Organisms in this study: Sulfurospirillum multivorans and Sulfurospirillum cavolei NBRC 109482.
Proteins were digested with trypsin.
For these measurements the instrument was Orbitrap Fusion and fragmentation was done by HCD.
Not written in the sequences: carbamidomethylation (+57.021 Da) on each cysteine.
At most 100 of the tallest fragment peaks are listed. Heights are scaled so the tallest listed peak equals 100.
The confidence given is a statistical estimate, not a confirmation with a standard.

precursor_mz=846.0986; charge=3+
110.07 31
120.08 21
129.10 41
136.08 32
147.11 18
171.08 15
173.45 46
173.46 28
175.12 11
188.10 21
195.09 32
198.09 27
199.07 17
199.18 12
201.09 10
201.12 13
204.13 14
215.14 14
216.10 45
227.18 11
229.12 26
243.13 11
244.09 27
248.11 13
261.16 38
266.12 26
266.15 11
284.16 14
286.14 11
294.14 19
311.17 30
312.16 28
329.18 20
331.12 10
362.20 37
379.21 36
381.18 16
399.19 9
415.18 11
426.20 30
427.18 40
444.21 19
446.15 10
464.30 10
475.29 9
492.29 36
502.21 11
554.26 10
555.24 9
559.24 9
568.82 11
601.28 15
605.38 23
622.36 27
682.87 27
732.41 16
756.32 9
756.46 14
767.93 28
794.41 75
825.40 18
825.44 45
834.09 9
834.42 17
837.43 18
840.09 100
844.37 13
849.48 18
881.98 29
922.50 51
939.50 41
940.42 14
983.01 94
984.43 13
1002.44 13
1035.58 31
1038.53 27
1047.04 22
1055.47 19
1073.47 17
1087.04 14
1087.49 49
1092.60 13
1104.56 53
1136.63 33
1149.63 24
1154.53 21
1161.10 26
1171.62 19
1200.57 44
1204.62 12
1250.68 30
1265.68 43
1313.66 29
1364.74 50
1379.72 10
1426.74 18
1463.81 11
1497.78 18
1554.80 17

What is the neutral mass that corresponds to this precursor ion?
It comes to 2535.274 Da, via (m/z − 1.00728) × 3.

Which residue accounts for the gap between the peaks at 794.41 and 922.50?
Observed 128.09, residue mass 128.09, matched to lysine (K).

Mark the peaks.
147.11  y1+ +K
204.13  y2+ +G
261.16  y3+ +G
362.20  y4+ +T
475.29  y5+ +L
622.36  y6+ +F
794.41  y8+ +GD
922.50  y9+ +K
1035.58  y10+ +L
1136.63  y11+ +T
568.82  y11++
1265.68  y12+ +E
1364.74  y13+ +V
682.87  y13++
1463.81  y14+ +V
732.41  y14++
767.93  y15++ +A
825.44  y16++ +D
881.98  y17++ +I
939.50  y18++ +D
983.01  y19++ +S
1047.04  y20++ +Q
1104.56  y21++ +D
1161.10  y22++ +I
1204.62  y23++ +S
216.10  b2+ +QS
329.18  b3+ +I
444.21  b4+ +D
1002.44  b9+
1073.47  b10+ +A
129.10  y1-H2O+
1038.53  y20-NH3++
198.09  b2-H2O+
199.07  b2-NH3+
311.17  b3-H2O+
312.16  b3-NH3+
426.20  b4-H2O+
427.18  b4-NH3+
554.26  b5-H2O+
555.24  b5-NH3+
756.32  b7-H2O+
984.43  b9-H2O+
1055.47  b10-H2O+
1154.53  b11-H2O+
188.10  a2+
840.09  precursor-H2O+++
201.12  SI internal
215.14  TL internal
229.12  ID internal
244.09  DQ internal
286.14  DAV internal
331.12  DQS internal
415.18  DIDA internal
446.15  DQSD internal
120.08  F immonium

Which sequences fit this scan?
QSIDQSDIDAVVETLKGDFLTGGK
Estimated confidence: 99%
Other candidates: nothing close

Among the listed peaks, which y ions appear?
y1, y2, y3, y4, y5, y6, y8, y9, y10, y11, y12, y13, y14, y15, y16, y17, y18, y19, y20, y21, y22 and y23.

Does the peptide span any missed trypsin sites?
Missed sites: 1, after K16.